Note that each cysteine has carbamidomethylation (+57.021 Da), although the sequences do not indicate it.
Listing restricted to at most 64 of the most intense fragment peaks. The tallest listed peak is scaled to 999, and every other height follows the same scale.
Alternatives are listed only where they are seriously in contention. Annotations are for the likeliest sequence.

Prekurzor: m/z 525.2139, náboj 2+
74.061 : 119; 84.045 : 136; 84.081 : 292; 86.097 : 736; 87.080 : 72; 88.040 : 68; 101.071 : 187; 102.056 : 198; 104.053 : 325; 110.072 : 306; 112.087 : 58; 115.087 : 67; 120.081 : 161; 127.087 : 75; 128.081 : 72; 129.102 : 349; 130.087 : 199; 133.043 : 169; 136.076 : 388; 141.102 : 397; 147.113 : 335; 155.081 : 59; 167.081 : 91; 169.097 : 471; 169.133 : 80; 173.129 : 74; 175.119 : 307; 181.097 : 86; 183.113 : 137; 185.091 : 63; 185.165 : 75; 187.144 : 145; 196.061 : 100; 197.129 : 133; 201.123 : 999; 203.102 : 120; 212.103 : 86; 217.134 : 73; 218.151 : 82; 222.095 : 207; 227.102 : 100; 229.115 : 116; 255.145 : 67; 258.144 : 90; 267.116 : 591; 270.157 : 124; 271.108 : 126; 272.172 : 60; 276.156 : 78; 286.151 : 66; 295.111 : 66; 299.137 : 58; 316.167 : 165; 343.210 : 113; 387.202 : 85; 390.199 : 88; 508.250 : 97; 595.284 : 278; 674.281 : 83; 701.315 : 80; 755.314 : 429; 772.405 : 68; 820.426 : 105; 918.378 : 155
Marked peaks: 175.119 -> y1 +R, 508.250 -> y4 +GFE, 595.284 -> y5 +S, 755.314 -> y6 +C, 918.378 -> y7 +Y, 295.111 -> b2 +MY, 286.151 -> y2-H2O, 267.116 -> a2, 84.045 -> immonium E-H2O, 102.056 -> immonium E, 104.053 -> immonium M, 112.087 -> immonium R-NH3, 120.081 -> immonium F, 133.043 -> immonium C(cam), 136.076 -> immonium Y
Sequences that fit:
  MYCSGFER [firm]
Mods: only the fixed ones
Formula: C44H64N12O14S2
Intensity explained: 30%
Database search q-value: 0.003
Residues the ladder does not order: G5-E7

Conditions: The study covers Caenorhabditis elegans and Homo sapiens. Protease for the digest: trypsin. Instrument and fragmentation method: Q Exactive HF, HCD.